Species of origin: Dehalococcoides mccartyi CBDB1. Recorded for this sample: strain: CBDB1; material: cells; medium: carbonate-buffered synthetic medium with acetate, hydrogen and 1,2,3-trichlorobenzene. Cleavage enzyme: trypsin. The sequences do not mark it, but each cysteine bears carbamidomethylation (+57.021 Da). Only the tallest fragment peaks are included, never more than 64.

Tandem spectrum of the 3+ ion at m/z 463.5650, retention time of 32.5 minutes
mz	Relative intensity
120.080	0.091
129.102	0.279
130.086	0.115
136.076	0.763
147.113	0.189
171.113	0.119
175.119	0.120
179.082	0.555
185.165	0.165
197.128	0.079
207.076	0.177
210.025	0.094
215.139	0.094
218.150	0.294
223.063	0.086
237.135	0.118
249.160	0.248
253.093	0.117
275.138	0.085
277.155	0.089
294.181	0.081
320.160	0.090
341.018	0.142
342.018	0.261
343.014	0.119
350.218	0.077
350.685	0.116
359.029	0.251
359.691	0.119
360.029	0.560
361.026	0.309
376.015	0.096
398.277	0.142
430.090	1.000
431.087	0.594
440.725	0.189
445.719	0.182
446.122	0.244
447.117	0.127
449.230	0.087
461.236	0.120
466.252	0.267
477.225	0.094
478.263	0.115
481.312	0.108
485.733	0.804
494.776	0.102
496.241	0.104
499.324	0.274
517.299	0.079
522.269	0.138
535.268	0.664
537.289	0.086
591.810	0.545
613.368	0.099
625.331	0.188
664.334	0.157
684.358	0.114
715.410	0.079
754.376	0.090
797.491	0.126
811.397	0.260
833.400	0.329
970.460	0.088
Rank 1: (+43.01)-YLVHDEKNEAK
Probability: 80%
Other candidates: -
Neutral mass: 1387.673 Da
Peak identities:
485.733	y8++
136.076	imm(Y)
535.268	y9++
179.082	a1
591.810	y10++
833.400	y7
218.150	y2
129.102	y1-H2O
147.113	y1
207.076	b1
461.236	y4
359.691	y6++
350.685	y6-H2O++
130.086	y1-NH3
477.225	y8-NH3++
320.160	b2
970.460	y8
350.218	int LVH